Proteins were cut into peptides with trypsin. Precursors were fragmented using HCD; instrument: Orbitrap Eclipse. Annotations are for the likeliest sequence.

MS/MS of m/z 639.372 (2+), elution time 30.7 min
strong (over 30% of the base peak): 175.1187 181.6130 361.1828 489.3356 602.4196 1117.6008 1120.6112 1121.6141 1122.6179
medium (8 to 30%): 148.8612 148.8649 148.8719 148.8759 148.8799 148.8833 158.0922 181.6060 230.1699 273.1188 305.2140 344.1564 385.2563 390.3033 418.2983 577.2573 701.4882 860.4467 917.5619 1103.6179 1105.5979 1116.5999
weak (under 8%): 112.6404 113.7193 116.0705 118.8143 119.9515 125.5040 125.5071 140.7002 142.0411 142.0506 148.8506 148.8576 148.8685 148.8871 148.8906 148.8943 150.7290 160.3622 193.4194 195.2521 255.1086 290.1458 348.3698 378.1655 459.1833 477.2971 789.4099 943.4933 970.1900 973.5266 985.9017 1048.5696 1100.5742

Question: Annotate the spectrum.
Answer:
- 175.1187: y1 +R
- 290.1458: y2 +D
- 361.1828: y3 +A
- 577.2573: y5 +TD
- 789.4099: y7 +LV
- 860.4467: y8 +A
- 418.2983: b1 +(tmtpro)-L
- 489.3356: b2 +A
- 602.4196: b3 +L
- 701.4882: b4 +V
- 917.5619: b6 +TD
- 1103.6179: b8 +AD
- 158.0922: y1-NH3
- 273.1188: y2-NH3
- 344.1564: y3-NH3
- 459.1833: y4-NH3
- 390.3033: a1
- 305.2140: whole tag

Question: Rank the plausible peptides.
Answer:
#1 (tmtpro)-LALVTDADR (0.99)

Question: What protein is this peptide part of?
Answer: Mechanosensitive cation channel TMEM63B (TMEM63B, Q5T3F8), residues 72 to 80.

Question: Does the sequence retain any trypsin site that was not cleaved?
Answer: No, none.